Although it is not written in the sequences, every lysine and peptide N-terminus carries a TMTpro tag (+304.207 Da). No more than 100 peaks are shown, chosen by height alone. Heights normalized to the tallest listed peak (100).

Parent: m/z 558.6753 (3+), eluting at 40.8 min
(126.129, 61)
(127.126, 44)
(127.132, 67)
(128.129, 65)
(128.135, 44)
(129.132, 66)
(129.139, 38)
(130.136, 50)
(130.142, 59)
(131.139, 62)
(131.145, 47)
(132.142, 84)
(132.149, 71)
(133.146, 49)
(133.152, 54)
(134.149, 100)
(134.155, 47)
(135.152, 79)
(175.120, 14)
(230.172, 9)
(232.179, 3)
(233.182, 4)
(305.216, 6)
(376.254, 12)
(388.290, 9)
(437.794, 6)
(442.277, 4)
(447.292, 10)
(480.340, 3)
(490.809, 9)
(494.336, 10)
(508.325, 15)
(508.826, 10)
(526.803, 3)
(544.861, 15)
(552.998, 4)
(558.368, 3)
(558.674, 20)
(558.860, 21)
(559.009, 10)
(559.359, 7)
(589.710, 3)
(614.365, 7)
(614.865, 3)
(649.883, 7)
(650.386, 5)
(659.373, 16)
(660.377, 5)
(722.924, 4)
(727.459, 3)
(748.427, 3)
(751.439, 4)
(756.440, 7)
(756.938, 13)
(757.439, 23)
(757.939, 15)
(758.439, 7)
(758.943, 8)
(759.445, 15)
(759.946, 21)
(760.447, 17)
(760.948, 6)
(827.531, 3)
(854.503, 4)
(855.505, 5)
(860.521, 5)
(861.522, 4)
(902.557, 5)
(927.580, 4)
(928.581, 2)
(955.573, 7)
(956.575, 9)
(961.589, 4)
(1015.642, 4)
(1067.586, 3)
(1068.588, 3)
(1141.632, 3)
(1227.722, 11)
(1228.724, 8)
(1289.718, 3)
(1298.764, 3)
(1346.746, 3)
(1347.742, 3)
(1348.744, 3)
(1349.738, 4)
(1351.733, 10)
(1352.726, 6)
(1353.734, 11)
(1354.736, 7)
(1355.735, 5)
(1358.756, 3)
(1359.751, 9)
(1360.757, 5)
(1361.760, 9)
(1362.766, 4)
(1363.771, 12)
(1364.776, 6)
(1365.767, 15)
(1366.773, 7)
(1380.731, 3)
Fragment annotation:
175.120 → y1
902.557 → y5
1015.642 → y6
508.325 → y6^2
1227.722 → y8
614.365 → y8^2
1298.764 → y9
649.883 → y9^2
376.254 → b1
447.292 → b2
659.373 → b4
1067.586 → b8
727.459 → y3-17
552.998 → precursor-17^3
558.674 → precursor^3
305.216 → tag ion
126.129 → tag reporter
127.126 → tag reporter
127.132 → tag reporter
128.129 → tag reporter
128.135 → tag reporter
129.132 → tag reporter
129.139 → tag reporter
130.136 → tag reporter
130.142 → tag reporter
131.139 → tag reporter
131.145 → tag reporter
132.142 → tag reporter
132.149 → tag reporter
133.146 → tag reporter
133.152 → tag reporter
134.149 → tag reporter
134.155 → tag reporter
135.152 → tag reporter
508.826 → y6^2+i
559.009 → precursor^3+i
614.865 → y8^2+i
650.386 → y9^2+i
660.377 → b4+i
1068.588 → b8+i
1228.724 → y8+i
Best match: AAPDITGHKR (prob. 99%)
Mods: only the fixed ones
Formula: C61[13C]14H126N18[15N]4O20
Monoisotopic mass: 1672.9870 Da
Matched intensity: 75%
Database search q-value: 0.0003
Source protein: Neuroplastin (Nptn, P97300)
Residues: 235-244
Protein's organism: Mus musculus
Measured neutral mass: 1673.004 Da

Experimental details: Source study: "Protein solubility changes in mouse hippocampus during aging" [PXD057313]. Species: Mus musculus. Experimental condition: run type: fraction series; material: hippocampus; fraction: 1. The sample was digested using trypsin. Peptides were fragmented with HCD and the spectra were recorded on Orbitrap Exploris 480.